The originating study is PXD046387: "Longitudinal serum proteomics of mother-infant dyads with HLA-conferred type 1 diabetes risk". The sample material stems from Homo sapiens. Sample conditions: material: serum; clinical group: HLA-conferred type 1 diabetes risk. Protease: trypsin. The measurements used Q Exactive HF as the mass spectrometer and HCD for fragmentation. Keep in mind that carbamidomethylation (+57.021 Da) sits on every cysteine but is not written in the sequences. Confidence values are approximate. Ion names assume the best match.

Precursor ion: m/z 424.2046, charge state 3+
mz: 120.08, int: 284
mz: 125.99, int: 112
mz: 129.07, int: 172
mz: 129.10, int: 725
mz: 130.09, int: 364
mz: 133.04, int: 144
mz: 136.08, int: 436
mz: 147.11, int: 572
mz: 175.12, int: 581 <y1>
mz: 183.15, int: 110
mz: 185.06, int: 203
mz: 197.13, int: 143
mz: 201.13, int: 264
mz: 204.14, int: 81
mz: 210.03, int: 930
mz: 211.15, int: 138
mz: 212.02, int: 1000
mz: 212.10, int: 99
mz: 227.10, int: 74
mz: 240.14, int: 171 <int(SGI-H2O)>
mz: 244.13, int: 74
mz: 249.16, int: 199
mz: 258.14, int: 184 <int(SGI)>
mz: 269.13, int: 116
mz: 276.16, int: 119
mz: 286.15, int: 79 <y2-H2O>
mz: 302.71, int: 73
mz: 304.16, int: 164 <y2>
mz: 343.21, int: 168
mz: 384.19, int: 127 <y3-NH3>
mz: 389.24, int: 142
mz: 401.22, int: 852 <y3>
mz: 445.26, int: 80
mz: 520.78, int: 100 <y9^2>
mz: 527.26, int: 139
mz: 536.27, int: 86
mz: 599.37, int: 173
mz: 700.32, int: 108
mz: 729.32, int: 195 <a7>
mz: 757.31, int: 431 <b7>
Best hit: DS[Formyl]ERPSGIPER
Conf.: 40%
Alternative assignments: [Formyl]-DSERPSGIPER 25%; DSERPS[Formyl]GIPER 20%; other 15%
Positional isomers that this scan does not fully resolve.
Neutral mass: 1269.592 Da